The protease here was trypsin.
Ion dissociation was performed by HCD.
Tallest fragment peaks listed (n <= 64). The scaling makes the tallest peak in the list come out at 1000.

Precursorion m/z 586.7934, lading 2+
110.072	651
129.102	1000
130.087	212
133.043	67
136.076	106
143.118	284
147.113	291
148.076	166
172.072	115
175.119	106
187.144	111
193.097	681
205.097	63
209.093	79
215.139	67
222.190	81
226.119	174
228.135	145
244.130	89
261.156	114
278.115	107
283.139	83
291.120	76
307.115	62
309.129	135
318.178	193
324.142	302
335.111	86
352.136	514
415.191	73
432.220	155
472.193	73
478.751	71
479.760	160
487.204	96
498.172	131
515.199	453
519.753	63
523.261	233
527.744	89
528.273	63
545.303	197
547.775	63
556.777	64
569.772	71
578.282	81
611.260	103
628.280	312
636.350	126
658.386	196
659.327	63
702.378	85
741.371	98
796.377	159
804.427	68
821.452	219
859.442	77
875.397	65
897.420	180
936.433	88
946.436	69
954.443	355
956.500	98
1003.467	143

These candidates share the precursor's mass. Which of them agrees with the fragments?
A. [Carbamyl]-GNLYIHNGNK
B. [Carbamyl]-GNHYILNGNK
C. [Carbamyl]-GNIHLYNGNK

It is B, [Carbamyl]-GNHYILNGNK. Matches among the b and y ions: 6 for A, 12 for B and 6 for C.

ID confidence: 99%
Peak labels: 147.11 [y1] | 261.16 [y2] | 318.18 [y3] | 432.22 [y4] | 545.30 [y5] | 658.39 [y6] | 821.45 [y7] | 479.76 [y8 2+] | 352.14 [b3] | 515.20 [b4] | 628.28 [b5] | 741.37 [b6] | 129.10 [y1-H2O] | 130.09 [y1-NH3] | 244.13 [y2-NH3] | 415.19 [y4-NH3] | 528.27 [y5-NH3] | 804.43 [y7-NH3] | 335.11 [b3-NH3] | 498.17 [b4-NH3] | 611.26 [b5-NH3] | 324.14 [a3] | 487.20 [a4] | 578.28 [p-NH3 2+] | 172.07 [int NG] | 228.14 [int LN] | 110.07 [immonium H] | 136.08 [immonium Y]